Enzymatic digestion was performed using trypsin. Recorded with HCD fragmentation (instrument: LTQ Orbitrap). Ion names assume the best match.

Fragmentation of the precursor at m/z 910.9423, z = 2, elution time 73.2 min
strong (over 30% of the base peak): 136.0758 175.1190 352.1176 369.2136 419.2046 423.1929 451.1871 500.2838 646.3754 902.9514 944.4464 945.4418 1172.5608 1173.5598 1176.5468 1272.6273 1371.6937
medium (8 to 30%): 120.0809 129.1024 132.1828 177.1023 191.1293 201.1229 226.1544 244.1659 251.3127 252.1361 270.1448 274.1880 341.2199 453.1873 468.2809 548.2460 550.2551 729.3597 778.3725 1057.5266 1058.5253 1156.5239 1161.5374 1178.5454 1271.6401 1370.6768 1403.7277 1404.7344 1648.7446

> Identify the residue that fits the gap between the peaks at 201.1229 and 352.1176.
With a residue mass of 150.9939, cysteine (C) with trioxidation matches the gap of 150.9947.

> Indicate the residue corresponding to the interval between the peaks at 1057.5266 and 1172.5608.
Observed 115.0342, residue mass 115.0269, matched to aspartate (D).

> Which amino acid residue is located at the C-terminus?
R, that is, arginine.

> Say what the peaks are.
175.1190 = y1 +R, 274.1880 = y2 +V, 500.2838 = y4 +PE, 729.3597 = y6 +ND, 944.4464 = y8 +SQ, 1057.5266 = y9 +I, 1172.5608 = y10 +D, 1271.6401 = y11 +V, 201.1229 = b2 +VT, 352.1176 = b3 +C[+47.9847], 451.1871 = b4 +V, 550.2551 = b5 +V, 423.1929 = a4, 945.4418 = y8 isotope

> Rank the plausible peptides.
VTC[+47.9847]VVVDISQNDPEVR (high)

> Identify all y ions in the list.
y1, y2, y4, y6, y8, y9, y10 and y11.